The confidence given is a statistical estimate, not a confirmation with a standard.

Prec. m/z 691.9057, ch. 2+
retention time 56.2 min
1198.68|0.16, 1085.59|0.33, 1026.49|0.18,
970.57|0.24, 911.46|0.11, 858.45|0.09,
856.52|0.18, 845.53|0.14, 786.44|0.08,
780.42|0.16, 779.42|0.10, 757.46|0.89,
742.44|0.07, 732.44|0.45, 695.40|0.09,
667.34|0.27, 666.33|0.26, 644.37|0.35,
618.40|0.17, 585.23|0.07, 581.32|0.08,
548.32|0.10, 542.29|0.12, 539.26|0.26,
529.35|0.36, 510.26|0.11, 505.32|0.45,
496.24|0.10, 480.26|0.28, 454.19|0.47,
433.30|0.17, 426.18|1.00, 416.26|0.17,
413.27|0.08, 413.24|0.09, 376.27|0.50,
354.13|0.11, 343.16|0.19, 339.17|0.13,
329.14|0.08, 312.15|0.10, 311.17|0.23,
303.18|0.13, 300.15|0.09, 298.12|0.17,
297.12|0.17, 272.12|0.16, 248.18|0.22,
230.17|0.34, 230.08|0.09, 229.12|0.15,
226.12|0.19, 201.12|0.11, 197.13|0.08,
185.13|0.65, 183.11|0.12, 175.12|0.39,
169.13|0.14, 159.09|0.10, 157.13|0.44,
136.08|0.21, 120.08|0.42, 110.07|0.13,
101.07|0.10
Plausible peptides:
1. LALDNVLDILQR	almost certain, 99%
Modifications: none; Elemental formula: C61H107N17O19; Matched intensity: 35%; Cleavages seen: 10 of 11; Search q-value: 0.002; Observed mass: 1381.797 Da
Annotated peaks:
- y6, 757.46
- b2, 185.13
- a2, 157.13
- y1, 175.12
- y4, 529.35
- y5, 644.37
- y9, 1085.59
- y8, 970.57
- int LDN, 343.16
- y7, 856.52
- y3, 416.26
- y10, 1198.68
- y2, 303.18
- b5-17, 510.26
- immonium Q, 101.07
- int ALD, 300.15
- b4, 413.24
- int DNV, 329.14

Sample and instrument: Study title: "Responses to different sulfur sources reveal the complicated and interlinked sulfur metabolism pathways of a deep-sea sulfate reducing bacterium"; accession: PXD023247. In terms of species, the sample is from Oceanidesulfovibrio marinus. Experimental condition: run type: fraction series; strain: CS1; material: cells. enzyme=trypsin. For these measurements the instrument was Q Exactive Plus and fragmentation was done by HCD.